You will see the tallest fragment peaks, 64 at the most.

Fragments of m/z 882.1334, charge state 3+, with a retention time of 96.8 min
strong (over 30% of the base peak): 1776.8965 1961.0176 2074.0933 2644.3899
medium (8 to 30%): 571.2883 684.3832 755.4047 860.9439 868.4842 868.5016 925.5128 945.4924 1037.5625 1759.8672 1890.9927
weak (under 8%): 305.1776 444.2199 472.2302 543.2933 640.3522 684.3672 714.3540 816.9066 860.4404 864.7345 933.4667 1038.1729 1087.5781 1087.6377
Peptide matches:
1) VGEWVLAIGSPFGFDHSVTAGIVSAK (confidence 90%)
Elemental formula: C123H186N30O35
Precursor error: +3.3 ppm
Backbone bonds with an ion: 7 of 25
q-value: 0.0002
Labelled peaks:
mz,ion
305.1776,y3
543.2933,a5
571.2883,b5
684.3672,b6
755.4047,b7
816.9066,y16++
860.4404,y17++
860.9439,y17++ isotope
868.4842,b8
925.5128,b9
945.4924,y19++
1037.5625,y21++
1759.8672,y18-NH3
1776.8965,y18
1961.0176,y20
2074.0933,y21
2644.3899,parent

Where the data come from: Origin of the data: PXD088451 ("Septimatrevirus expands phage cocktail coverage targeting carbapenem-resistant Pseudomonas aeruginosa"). The protease here was trypsin. Spectra from timsTOF HT.